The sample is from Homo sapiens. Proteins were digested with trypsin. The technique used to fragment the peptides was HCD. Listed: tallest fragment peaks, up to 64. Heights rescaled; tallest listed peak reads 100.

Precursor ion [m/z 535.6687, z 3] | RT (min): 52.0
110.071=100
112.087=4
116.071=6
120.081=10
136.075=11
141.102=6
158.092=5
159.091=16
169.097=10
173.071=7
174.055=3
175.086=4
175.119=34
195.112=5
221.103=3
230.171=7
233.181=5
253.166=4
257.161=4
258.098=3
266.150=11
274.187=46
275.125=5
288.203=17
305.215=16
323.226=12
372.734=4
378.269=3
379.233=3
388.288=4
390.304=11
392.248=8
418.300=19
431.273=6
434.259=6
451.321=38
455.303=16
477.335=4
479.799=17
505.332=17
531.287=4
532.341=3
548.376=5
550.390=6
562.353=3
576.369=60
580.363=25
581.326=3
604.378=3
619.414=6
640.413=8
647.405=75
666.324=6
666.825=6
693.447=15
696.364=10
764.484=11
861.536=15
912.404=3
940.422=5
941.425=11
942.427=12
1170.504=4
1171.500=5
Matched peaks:
* 266.150 = internal APP
* 305.215 = whole tag
* 379.233 = internal PPAL
* 392.248 = b1
* 431.273 = y5(2+)
* 451.321 = y1
* 477.335 = a2
* 479.799 = y6(2+)
* 505.332 = b2
* 548.376 = a3
* 562.353 = y2-18
* 576.369 = b3
* 580.363 = y2
* 619.414 = a4
* 647.405 = b4
* 693.447 = y3
* 764.484 = y4
* 861.536 = y5
Peptide call: (tmtpro)-SLAAPPALEK(tmtpro)
Est. probability: 0.99
Mods: a TMTpro tag on the N-terminus and a TMTpro tag on K10
Share of listed intensity explained: 41%
Measured neutral mass: 1603.984 Da
Order not shown by the fragments: none